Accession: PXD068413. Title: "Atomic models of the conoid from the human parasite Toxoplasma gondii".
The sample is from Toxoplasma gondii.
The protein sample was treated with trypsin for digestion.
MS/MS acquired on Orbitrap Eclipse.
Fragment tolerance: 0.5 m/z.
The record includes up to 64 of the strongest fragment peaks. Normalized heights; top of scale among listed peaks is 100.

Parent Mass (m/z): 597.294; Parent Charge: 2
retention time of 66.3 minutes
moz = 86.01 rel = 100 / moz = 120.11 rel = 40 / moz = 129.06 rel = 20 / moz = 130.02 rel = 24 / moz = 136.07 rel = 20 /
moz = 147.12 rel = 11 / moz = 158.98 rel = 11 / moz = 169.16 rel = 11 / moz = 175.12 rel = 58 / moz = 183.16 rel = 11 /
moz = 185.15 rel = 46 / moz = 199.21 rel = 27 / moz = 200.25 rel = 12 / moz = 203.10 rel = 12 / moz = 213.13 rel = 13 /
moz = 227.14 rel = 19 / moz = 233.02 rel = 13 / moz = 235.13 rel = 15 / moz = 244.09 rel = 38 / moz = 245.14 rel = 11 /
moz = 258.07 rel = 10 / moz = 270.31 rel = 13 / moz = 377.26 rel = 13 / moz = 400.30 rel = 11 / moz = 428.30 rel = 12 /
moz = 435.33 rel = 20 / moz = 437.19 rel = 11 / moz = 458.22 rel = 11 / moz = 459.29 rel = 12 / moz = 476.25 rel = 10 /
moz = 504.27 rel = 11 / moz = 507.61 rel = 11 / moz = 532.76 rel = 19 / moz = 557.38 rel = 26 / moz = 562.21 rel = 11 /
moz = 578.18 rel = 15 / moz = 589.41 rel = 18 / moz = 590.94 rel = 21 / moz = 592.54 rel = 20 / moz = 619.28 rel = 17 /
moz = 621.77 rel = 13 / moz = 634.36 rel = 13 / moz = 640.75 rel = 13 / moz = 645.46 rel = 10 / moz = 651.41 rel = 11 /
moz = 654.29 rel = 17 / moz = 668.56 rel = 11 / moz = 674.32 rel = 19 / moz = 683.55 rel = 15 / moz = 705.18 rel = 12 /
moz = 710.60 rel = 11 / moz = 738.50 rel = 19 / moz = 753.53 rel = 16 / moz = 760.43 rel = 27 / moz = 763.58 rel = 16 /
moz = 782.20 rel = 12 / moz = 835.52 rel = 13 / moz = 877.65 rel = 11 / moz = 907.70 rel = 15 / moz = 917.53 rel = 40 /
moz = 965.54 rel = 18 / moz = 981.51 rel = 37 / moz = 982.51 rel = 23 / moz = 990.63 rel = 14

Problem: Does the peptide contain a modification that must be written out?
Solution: Yes, list oxidation on M5.

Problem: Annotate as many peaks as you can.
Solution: 175.12 (y1), 377.26 (y3), 476.25 (y4), 738.50 (y6), 981.51 (y8), 213.13 (b2), 270.31 (b3), 458.22 (y4-H2O), 459.29 (y4-NH3), 185.15 (a2), 428.30 (a4), 158.98 (immonium W), 982.51 (y8 iso1)

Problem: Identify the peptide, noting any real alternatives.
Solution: LVGWM[Oxidation]DVMAR
Confidence: near certain, 99%
Other contenders: none in contention

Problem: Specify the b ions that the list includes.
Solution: b2 and b3.

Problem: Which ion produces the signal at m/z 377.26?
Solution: m/z 377.26, ion y3, the last 3 residues (MAR), charge 1+.